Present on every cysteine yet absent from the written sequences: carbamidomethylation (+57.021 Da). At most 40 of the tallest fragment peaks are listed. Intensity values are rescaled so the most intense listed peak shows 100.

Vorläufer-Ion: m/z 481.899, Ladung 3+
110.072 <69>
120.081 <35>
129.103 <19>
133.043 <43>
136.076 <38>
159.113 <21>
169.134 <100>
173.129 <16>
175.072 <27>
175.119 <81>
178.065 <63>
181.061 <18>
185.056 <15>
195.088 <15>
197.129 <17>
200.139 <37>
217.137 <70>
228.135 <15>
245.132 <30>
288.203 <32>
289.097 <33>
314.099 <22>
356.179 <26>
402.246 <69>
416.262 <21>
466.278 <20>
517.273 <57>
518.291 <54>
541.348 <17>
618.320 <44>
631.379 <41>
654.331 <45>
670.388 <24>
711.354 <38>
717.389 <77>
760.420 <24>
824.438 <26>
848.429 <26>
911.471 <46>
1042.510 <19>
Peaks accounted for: 175.119 -> y1+, 110.072 -> imm H, 402.246 -> y4+, 517.273 -> y5+, 911.471 -> y9+, 654.331 -> y6+, 133.043 -> a1+, 711.354 -> y7+, 289.097 -> b2+, 356.179 -> y7++, 824.438 -> y8+, 1042.510 -> y10+, 228.135 -> GAV internal
Candidates: {"CQLMSLGHN(+0.98)GAVR": "near certain, 99%"}
Chemical formula: C58H98N20O19S2; Calculated mass: 1442.6759 Da; Matched intensity: 38%; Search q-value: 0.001; Observed mass: 1442.675 Da

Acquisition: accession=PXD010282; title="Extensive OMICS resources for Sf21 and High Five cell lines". Species listed for the study: Spodoptera frugiperda and Trichoplusia ni. Sample details: strain: Sf21; material: cells; extract: tryptic peptides, high pH reversed-phase prefractionated; method: MaxQuant Andromeda peak list, HCD FTMS. Proteins were proteolysed with trypsin. Processing: isotope clusters collapsed and converted to charge 1; other peaks left as measured.